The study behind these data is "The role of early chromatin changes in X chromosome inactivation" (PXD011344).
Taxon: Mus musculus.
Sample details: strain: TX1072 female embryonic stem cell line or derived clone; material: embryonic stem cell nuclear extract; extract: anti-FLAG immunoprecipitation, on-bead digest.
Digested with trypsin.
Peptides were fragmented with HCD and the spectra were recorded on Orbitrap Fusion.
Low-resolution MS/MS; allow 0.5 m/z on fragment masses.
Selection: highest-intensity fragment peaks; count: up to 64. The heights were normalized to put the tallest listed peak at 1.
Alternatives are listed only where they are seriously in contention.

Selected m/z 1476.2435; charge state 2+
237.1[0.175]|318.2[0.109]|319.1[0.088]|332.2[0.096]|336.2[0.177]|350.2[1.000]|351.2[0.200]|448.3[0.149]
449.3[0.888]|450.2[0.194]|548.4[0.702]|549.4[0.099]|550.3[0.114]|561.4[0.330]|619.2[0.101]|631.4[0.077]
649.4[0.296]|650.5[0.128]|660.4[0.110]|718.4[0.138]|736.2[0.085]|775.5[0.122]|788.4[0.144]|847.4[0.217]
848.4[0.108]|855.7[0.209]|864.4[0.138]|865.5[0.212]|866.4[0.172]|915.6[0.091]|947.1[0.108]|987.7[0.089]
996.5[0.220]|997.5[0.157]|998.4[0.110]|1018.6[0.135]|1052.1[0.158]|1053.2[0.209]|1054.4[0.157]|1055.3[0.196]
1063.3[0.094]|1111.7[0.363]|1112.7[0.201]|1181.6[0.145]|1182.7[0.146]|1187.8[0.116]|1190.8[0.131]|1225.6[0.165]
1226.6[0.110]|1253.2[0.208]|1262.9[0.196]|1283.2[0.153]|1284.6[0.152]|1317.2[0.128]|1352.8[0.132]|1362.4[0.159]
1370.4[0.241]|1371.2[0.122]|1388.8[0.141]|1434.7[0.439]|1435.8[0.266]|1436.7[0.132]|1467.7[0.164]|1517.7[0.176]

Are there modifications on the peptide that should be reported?
No modifications to list.

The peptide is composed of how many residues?
Its length is 26 residues.

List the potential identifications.
VIHVVTSEMDNYEPGVYTEKVLEATK (99%)

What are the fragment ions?
| m/z | ion |
|---|---|
| 319.1 | y3 |
| 332.2 | b3-H2O |
| 350.2 | b3 |
| 351.2 | b3 isotope |
| 448.3 | y4 |
| 449.3 | b4 |
| 450.2 | b4 isotope |
| 548.4 | b5 |
| 549.4 | b5 isotope |
| 561.4 | y5 |
| 631.4 | b6-H2O |
| 649.4 | b6 |
| 650.5 | b6 isotope |
| 660.4 | y6 |
| 718.4 | b7-H2O |
| 788.4 | y7 |
| 847.4 | b8-H2O |
| 848.4 | b8-H2O isotope |
| 865.5 | b8 |
| 996.5 | b9 |
| 997.5 | b9 isotope |
| 1018.6 | y9 |
| 1111.7 | b10 |
| 1112.7 | b10 isotope |
| 1181.6 | y10 |
| 1225.6 | b11 |
| 1226.6 | b11 isotope |
| 1352.8 | b24^2 |
| 1370.4 | y24^2 |
| 1388.8 | b12 |
| 1434.7 | y13 |
| 1435.8 | y13 isotope |
| 1517.7 | b13 |

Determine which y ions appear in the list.
y3, y4, y5, y6, y7, y9, y10, y13 and y24.

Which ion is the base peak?
mz=350.2; ion=b3; description=the first 3 residues (VIH), charge 1+

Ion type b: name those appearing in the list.
b3, b4, b5, b6, b8, b9, b10, b11, b12, b13 and b24.

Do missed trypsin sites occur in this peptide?
1; cleavage was missed after K20.